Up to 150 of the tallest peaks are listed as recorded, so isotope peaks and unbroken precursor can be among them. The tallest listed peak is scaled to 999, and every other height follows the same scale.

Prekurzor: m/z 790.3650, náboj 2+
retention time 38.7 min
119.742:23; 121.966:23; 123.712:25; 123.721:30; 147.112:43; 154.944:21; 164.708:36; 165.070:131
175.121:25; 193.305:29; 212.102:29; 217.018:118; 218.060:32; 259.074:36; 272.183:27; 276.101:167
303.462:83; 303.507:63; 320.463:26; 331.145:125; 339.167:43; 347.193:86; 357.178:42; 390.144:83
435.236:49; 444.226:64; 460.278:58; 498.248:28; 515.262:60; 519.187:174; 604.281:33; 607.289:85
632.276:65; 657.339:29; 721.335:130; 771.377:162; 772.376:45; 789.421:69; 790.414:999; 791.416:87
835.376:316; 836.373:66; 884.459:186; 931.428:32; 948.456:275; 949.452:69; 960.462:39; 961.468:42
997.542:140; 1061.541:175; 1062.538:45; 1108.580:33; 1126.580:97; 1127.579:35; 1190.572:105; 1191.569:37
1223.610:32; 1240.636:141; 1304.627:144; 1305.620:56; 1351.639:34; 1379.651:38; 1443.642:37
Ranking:
1) M(+15.99)QNELLNNGDM(+15.99)LR (confident, 99%)
Formula: C62H106N20O24S2
Intensity explained: 55%
Bonds covered: 9 of 12
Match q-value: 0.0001
Ion assignments: 175.121: y1, 212.102: b2-64, 259.074: b2-17, 276.101: b2, 339.167: NEL-18 internal, 357.178: NEL internal, 390.144: b3, 435.236: y3, 519.187: b4, 604.281: a5, 607.289: y5, 632.276: b5, 721.335: y6, 771.377: y7-64, 772.376: y7-64 isotope, 835.376: y7, 836.373: y7 isotope, 884.459: y8-64, 931.428: y8-17, 948.456: y8, 949.452: y8 isotope, 997.542: y9-64, 1061.541: y9, 1062.538: y9 isotope, 1126.580: y10-64, 1127.579: y10-64 isotope, 1190.572: y10, 1191.569: y10 isotope, 1240.636: y11-64, 1304.627: y11, 1305.620: y11 isotope

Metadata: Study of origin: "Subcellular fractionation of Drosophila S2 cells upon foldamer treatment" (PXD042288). The sample derives from Drosophila melanogaster. Sample conditions: material: cultured cells; medium: Schneider's Drosophila medium; time: 48 h. Proteins were cut into peptides with trypsin. Run on Q Exactive HF, fragmented with HCD.